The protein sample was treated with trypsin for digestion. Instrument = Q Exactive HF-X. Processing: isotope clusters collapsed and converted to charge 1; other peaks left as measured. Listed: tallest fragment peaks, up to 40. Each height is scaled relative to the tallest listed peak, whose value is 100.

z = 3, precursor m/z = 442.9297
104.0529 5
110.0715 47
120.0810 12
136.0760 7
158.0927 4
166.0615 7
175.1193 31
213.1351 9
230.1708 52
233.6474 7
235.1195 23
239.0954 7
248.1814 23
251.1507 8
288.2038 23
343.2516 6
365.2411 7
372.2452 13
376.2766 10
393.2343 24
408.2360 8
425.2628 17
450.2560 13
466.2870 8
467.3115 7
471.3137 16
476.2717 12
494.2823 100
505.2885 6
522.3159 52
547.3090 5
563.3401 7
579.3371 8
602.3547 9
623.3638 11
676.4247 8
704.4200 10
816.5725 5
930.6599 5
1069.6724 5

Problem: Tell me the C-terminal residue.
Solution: R, arginine.

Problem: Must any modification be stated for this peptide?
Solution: Yes, the following: a TMT 6/10/11-plex tag on the N-terminus.

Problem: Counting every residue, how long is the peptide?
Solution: The peptide has 9 residues.

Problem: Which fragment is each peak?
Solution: 494.2823 is b(2), 522.3159 is y(4), 230.1708 is tag ion, 110.0715 is immonium H, 175.1193 is y(1), 393.2343 is b(1), 288.2038 is y(2), 235.1195 is internal PH, 425.2628 is y(3), 476.2717 is b(2)-H2O, 623.3638 is y(5), 704.4200 is b(4), 213.1351 is y(3)(2+), 466.2870 is a(2), 251.1507 is internal HL, 408.2360 is y(3)-NH3, 676.4247 is a(4), 365.2411 is a(1), 563.3401 is a(3), 136.0760 is immonium Y, 505.2885 is y(4)-NH3, 158.0927 is y(1)-NH3

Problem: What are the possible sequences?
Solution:
1) (tmt)-YTPITPHLR (0.99)